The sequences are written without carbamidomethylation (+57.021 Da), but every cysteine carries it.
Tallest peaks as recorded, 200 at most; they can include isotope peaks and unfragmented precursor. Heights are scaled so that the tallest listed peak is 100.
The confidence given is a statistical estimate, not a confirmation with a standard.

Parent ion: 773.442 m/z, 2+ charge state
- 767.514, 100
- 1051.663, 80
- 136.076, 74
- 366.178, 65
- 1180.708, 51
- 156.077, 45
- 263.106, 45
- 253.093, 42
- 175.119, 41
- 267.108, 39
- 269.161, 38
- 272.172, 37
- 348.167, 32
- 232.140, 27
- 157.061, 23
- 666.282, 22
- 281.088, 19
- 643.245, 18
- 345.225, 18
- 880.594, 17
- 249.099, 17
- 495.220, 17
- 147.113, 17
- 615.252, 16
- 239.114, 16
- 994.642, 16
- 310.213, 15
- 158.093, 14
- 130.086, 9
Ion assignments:
mz,ion
158.093,y1-NH3
175.119,y1
232.140,y2
239.114,int(HE-CO)
249.099,int(HE-H2O)
253.093,int(DH)
267.108,int(HE)
310.213,int(LPV)
345.225,y3
348.167,b3-H2O
366.178,b3
495.220,b4
666.282,b6
767.514,y7
880.594,y8
994.642,y9
1051.663,y10
1180.708,y11
Top hit: IDHEGNLPVLLLGR [99%]
Molecular formula: C69H116N20O20 | Calculated monoisotopic mass: 1544.8675 Da | Intensity explained: 65% | Protein match: Serine protease HTRA1 (HTRA1, A0A3Q2H9Q8) | Location: 313-326 | Protein's organism: Equus caballus | Precursor neutral mass: 1544.869 Da

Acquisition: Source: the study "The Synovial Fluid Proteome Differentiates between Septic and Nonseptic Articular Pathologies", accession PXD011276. Taxon: Equus caballus. Conditions of this sample: material: synovial fluid; health: osteoarthritis; extract: ProteoMiner low-abundance protein enrichment, on-bead tryptic digest. The enzyme used for digestion was trypsin. Recorded on Q Exactive.